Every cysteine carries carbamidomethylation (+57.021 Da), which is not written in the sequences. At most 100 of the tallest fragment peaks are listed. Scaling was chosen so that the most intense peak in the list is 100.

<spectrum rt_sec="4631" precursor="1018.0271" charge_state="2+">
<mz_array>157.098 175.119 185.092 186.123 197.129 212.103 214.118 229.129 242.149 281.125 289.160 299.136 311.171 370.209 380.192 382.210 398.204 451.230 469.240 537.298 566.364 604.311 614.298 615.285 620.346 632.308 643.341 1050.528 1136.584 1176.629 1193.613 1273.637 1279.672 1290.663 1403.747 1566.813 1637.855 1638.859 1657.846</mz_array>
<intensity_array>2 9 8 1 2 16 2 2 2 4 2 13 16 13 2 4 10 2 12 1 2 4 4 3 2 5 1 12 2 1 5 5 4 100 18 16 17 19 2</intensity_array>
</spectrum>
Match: SPNVAYLPGGQSMLFALNR
Match probability: 99%
Modifications: none | Calculated mass: 2034.0357 Da | Error: +1.9 ppm | Matched intensity: 92% | Protein match: Prohibitin-3, mitochondrial (PHB3, O04331) | Protein positions: 259-277 | Species: Arabidopsis thaliana | Measured neutral mass: 2034.040 Da | Order not shown by the fragments: S1-P2, G10-L14, F15-L17
Fragment ions: 175.12 [y1+ +R], 289.16 [y2+ +N], 620.35 [y5+ +FAL], 1136.58 [y10+], 1193.61 [y11+ +G], 1290.66 [y12+ +P], 1403.75 [y13+ +L], 1566.81 [y14+ +Y], 1637.86 [y15+ +A], 185.09 [b2+ +SP], 299.14 [b3+ +N], 398.20 [b4+ +V], 469.24 [b5+ +A], 632.31 [b6+ +Y], 1273.64 [y12-NH3+], 281.13 [b3-H2O+], 380.19 [b4-H2O+], 451.23 [b5-H2O+], 614.30 [b6-H2O+], 615.29 [b6-NH3+], 157.10 [a2+], 370.21 [a4+], 604.31 [a6+], 186.12 [int(NV-CO)], 212.10 [int(PN)], 214.12 [int(NV)], 311.17 [int(PNV)], 382.21 [int(PNVA)], 1638.86 [y15+ isotope]

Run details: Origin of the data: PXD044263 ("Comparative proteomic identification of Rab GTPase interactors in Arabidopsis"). The biological material was derived from Arabidopsis thaliana. Enzyme used for proteolysis: trypsin. Spectra from Q Exactive.